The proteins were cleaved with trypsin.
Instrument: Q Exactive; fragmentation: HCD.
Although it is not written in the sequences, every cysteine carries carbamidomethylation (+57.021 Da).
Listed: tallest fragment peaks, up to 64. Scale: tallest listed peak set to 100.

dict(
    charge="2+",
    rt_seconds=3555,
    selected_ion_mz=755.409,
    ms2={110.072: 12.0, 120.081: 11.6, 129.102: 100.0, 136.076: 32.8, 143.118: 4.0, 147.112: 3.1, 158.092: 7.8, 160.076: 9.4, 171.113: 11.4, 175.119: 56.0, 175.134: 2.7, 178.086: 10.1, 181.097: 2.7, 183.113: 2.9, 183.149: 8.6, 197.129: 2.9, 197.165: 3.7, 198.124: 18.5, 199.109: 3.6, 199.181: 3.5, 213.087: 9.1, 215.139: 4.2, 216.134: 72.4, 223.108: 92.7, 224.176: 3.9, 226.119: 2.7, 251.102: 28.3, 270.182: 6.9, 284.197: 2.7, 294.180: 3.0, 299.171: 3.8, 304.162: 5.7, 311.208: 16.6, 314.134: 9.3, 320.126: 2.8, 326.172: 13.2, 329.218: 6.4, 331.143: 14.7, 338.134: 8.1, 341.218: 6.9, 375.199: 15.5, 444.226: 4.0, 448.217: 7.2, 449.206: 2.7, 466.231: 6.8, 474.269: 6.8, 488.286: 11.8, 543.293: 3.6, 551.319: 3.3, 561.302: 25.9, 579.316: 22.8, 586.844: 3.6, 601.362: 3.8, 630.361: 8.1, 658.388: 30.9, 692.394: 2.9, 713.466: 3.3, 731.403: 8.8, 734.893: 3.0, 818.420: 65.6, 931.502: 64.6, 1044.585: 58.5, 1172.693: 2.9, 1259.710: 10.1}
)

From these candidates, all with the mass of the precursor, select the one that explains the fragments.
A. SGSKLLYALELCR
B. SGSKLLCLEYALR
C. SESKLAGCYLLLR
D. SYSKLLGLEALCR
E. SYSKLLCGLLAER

Answer: E (SYSKLLCGLLAER). b and y ions matched: 1 for A, 1 for B, 1 for C, 13 for D and 18 for E.

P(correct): 99%
Annotated peaks: 136.076 -> imm(Y), 143.118 -> GL-CO internal, 158.092 -> y_1-NH3, 171.113 -> GL internal, 175.119 -> y_1, 198.124 -> SK-H2O internal, 216.134 -> SK internal, 223.108 -> a_2, 251.102 -> b_2, 284.197 -> GLL internal, 304.162 -> y_2, 311.208 -> SKL-H2O internal, 320.126 -> b_3-H2O, 329.218 -> SKL internal, 331.143 -> LCG internal, 338.134 -> b_3, 375.199 -> y_3, 444.226 -> LLCG internal, 448.217 -> b_4-H2O, 449.206 -> b_4-NH3, 466.231 -> b_4, 488.286 -> y_4, 551.319 -> a_5, 561.302 -> b_5-H2O, 579.316 -> b_5, 586.844 -> y_10^2, 601.362 -> y_5, 630.361 -> y_11^2, 658.388 -> y_6, 692.394 -> b_6, 818.420 -> y_7, 931.502 -> y_8, 1044.585 -> y_9, 1172.693 -> y_10, 1259.710 -> y_11